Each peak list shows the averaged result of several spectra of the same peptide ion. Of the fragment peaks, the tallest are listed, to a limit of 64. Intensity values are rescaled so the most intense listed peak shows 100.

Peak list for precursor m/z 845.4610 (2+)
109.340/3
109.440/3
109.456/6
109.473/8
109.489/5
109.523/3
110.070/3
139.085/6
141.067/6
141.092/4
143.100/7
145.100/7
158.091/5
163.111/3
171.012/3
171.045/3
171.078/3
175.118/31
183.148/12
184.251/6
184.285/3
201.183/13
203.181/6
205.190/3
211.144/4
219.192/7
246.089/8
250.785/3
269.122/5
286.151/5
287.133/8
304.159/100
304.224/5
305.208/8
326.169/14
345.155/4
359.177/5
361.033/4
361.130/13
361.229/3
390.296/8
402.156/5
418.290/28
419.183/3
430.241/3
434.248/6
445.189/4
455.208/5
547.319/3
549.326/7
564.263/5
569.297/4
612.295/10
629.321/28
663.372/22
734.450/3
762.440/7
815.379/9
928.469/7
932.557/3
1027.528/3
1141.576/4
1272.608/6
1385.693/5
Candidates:
  [iTRAQ8plex]-IMNVLGEPIDER: 99%
Elemental formula: C66[13C]7H124N19[15N]O23S
Calculated mass: 1688.9074 Da
Matched intensity: 66%
Backbone bonds with an ion: 10 of 11
Matched peaks: y1 (175.118) | y2 (304.159) | y3 (419.183) | y5 (629.321) | y7 (815.379) | y8 (928.469) | y9 (1027.528) | y10 (1141.576) | y11 (1272.608) | b1 (418.290) | b2 (549.326) | b3 (663.372) | b4 (762.440) | b6 (932.557) | y1-NH3 (158.091) | y2-H2O (286.151) | y2-NH3 (287.133) | y3-NH3 (402.156) | y5-NH3 (612.295) | a1 (390.296) | a4 (734.450) | int(PI-CO) (183.148) | int(PI) (211.144) | int(MN) (246.089) | int(PID) (326.169) | int(MNV) (345.155) | int(EPID) (455.208) | cleaved tag (305.208)

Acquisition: The biological source of the sample is Arabidopsis thaliana. Fragmentation | HCD.